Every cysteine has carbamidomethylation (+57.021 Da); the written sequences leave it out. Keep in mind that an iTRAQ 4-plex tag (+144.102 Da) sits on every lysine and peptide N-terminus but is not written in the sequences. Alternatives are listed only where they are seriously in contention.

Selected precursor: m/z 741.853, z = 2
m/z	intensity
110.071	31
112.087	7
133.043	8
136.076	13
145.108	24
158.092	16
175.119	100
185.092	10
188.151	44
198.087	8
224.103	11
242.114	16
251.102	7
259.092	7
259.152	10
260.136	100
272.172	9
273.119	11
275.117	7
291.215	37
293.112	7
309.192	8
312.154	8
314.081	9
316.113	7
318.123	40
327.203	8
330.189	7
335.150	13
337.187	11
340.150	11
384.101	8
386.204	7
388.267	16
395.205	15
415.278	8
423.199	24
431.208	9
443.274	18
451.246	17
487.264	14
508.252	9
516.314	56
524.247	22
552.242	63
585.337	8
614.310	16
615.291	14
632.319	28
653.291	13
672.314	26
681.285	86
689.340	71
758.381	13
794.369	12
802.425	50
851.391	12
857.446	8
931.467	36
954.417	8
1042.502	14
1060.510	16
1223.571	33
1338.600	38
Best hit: DYEEIGPSICR
Confidence: confident, 99%
Mods: only the fixed ones; Molecular formula: C60[13C]3H99N16[15N]O22S; Matched intensity: 67%; Bond coverage: 8 of 10; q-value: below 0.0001; Source protein: Actin-related protein 3 (Actr3, Q99JY9); Species: Mus musculus; Stretches of unproven order: P7-I9
Labelled peaks:
  112.087 immonium R-NH3
  133.043 immonium C(cam)
  136.076 immonium Y
  145.108 whole tag
  158.092 y1-NH3
  175.119 y1
  185.092 int(PS)
  224.103 int(GPS-H2O)
  242.114 int(GPS)
  259.092 int(EE)
  260.136 b1
  293.112 int(YE)
  318.123 y2-NH3
  335.150 y2
  395.205 a2
  423.199 b2
  431.208 y3-NH3
  524.247 a3
  552.242 b3
  614.310 y5-H2O
  615.291 y5-NH3
  632.319 y5
  653.291 a4
  672.314 y6-NH3
  681.285 b4
  689.340 y6
  794.369 b5
  802.425 y7
  851.391 b6
  931.467 y8
  1042.502 y9-H2O
  1060.510 y9
  1223.571 y10

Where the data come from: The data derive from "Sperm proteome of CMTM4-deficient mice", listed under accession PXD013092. The sample was obtained from Mus musculus. Sample conditions: material: sperm; itraq mix: Cmtm4 knockout and wild type. The peptides result from digestion with trypsin. Instrument: Q Exactive.